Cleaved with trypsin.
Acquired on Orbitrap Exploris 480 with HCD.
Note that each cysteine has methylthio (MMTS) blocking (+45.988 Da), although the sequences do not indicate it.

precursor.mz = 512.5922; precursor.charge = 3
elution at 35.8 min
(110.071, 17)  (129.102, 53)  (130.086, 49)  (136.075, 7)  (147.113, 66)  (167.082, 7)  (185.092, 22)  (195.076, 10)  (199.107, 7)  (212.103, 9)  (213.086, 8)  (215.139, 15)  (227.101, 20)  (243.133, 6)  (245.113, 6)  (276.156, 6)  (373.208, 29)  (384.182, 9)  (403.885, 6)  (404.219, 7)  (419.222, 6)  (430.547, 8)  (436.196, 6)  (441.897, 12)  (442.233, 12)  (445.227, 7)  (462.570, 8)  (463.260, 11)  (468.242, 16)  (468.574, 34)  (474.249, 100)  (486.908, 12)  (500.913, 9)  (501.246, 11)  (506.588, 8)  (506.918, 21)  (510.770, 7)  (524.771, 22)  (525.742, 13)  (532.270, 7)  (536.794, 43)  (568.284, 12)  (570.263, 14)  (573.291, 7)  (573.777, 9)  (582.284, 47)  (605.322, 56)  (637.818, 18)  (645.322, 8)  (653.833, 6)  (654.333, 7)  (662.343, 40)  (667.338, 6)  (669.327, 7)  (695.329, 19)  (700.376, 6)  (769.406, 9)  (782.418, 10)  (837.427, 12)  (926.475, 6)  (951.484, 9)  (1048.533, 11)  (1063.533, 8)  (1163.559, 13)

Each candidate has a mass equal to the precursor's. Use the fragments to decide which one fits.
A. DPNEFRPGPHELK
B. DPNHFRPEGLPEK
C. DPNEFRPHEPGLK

Option B. Looking at matched b and y ions, we get 5 for A, 14 for B and 5 for C.

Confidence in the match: 0.99
Matched peaks:
- imm. H, 110.071
- y1-H2O, 129.102
- y1-NH3, 130.086
- y1, 147.113
- a2, 185.092
- b2-H2O, 195.076
- PE-CO internal, 199.107
- PN internal, 212.103
- b2, 213.086
- PE internal, 227.101
- y2, 276.156
- y3, 373.208
- b6(2+), 384.182
- y10(3+), 403.885
- y10(3+) iso1, 404.219
- y11(3+), 441.897
- y11(3+) iso1, 442.233
- y8(2+), 463.260
- y12(3+), 474.249
- parent-H2O(3+), 506.588
- parent-NH3(3+), 506.918
- b9(2+), 525.742
- y9(2+), 536.794
- b10(2+), 582.284
- y10(2+), 605.322
- y11-NH3(2+), 653.833
- y11-NH3(2+) iso1, 654.333
- y11(2+), 662.343
- b12(2+), 695.329
- y7, 769.406
- b10, 1163.559